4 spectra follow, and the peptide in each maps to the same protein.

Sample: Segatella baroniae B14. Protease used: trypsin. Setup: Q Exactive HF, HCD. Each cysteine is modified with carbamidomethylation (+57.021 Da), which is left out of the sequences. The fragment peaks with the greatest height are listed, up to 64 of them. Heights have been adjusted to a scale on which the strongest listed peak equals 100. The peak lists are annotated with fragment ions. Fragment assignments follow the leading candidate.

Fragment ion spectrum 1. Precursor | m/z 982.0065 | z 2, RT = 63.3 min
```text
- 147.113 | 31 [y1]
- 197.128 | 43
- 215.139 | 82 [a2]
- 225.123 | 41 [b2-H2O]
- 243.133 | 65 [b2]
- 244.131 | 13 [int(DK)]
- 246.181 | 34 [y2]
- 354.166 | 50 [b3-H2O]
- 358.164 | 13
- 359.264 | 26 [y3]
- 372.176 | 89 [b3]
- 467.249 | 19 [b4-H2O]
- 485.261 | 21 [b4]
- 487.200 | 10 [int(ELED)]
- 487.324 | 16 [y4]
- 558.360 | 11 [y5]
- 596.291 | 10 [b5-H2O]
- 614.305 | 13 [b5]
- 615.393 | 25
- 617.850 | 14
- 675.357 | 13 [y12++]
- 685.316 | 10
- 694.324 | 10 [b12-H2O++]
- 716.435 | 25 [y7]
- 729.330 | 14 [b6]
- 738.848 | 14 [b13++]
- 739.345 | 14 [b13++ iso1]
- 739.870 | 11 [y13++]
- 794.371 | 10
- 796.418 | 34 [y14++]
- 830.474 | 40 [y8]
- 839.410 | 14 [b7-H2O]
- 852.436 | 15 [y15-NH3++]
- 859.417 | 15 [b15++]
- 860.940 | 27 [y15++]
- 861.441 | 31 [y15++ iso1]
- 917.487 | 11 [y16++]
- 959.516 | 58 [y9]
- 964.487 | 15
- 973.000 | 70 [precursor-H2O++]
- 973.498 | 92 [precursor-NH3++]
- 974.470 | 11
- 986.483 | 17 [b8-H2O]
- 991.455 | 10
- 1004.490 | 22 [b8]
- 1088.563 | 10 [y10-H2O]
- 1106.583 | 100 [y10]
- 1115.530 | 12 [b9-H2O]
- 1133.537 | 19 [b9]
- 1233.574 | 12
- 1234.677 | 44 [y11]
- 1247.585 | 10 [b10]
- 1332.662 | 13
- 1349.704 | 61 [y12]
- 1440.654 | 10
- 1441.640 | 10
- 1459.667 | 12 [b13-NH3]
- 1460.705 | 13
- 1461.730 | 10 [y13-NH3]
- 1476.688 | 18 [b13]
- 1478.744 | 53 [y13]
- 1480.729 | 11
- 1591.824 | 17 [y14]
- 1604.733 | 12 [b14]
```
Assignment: EIELEDKFENTGAQLVK
Est. probability: 99%
Could also be: none in contention

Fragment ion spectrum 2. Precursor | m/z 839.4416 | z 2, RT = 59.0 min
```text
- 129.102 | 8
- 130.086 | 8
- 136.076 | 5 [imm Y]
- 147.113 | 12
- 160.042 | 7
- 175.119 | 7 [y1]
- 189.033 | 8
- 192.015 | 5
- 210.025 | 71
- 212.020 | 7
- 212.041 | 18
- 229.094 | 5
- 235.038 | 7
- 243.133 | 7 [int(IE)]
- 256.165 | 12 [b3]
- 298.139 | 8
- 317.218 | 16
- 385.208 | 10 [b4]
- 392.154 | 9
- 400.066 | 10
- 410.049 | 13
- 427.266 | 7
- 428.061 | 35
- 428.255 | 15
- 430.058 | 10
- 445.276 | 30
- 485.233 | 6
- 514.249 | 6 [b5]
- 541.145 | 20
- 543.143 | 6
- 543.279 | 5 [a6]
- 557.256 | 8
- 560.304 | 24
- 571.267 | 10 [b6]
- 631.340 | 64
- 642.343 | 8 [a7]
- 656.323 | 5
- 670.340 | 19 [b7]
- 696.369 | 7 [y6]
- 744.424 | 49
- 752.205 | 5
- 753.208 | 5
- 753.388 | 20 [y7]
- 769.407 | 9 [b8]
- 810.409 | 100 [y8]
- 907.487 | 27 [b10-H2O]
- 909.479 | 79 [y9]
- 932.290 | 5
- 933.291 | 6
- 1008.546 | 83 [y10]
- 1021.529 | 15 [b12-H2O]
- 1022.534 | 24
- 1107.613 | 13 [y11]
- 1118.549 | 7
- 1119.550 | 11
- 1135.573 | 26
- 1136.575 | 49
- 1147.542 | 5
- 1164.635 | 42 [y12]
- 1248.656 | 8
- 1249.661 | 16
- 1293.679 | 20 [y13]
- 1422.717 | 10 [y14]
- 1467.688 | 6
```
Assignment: AAIEEGVVVGGGSTYIR
Est. probability: 99%
Could also be: none in contention

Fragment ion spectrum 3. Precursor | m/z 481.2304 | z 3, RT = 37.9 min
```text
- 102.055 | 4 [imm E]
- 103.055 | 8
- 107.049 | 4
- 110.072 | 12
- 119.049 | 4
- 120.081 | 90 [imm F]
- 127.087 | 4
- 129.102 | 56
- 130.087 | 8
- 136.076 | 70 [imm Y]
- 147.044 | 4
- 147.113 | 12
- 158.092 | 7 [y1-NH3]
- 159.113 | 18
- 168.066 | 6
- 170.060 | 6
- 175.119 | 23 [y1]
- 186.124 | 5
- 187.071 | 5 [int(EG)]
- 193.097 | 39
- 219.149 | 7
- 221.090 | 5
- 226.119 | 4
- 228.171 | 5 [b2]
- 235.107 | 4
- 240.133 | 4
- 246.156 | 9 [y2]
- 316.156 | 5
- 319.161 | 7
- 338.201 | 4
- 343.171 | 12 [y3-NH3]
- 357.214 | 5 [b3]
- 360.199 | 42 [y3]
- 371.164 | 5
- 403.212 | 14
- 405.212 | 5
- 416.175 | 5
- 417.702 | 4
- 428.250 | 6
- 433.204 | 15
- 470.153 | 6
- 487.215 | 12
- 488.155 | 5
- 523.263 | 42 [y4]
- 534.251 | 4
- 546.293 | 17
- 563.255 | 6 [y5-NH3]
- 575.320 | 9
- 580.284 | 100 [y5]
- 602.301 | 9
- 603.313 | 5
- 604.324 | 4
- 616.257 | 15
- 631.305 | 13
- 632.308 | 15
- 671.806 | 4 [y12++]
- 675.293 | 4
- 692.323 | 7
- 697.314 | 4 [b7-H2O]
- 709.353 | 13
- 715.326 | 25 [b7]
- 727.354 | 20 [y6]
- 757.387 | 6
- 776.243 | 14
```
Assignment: VKEGEGDFGYNAR
Est. probability: 99%
Could also be: none in contention

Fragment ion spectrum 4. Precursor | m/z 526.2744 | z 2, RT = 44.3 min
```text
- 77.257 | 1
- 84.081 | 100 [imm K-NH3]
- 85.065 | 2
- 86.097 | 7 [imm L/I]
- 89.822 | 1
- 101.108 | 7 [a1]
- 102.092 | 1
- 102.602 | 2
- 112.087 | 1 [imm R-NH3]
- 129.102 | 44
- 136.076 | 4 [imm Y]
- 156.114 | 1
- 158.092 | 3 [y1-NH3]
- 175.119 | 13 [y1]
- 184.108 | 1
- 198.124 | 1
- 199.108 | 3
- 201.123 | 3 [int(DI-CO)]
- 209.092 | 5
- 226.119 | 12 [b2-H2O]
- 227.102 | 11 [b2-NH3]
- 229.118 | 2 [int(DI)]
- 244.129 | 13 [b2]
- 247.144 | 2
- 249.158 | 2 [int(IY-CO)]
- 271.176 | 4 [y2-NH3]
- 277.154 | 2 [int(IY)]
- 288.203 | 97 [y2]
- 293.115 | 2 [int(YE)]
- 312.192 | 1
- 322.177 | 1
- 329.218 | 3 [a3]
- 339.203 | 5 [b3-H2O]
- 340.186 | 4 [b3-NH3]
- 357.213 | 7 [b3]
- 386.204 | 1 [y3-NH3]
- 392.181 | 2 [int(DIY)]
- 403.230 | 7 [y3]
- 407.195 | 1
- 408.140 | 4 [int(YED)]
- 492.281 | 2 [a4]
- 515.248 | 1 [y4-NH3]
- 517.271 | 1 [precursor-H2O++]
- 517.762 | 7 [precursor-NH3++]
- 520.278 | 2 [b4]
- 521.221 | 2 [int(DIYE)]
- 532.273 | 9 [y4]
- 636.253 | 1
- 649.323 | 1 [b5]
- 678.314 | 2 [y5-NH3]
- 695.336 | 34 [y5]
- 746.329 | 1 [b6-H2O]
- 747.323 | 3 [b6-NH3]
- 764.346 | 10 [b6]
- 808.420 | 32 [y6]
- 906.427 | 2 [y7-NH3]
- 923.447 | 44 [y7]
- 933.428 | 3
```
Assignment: KDIYEDLR
Est. probability: 99%
Could also be: none in contention

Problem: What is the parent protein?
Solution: Chaperonin GroEL (groL, D8DZI6).

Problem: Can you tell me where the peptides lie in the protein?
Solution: EIELEDKFENTGAQLVK (58-74), AAIEEGVVVGGGSTYIR (405-421), VKEGEGDFGYNAR (469-481), KDIYEDLR (482-489).

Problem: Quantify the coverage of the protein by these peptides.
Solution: 55 of its 540 residues (10%).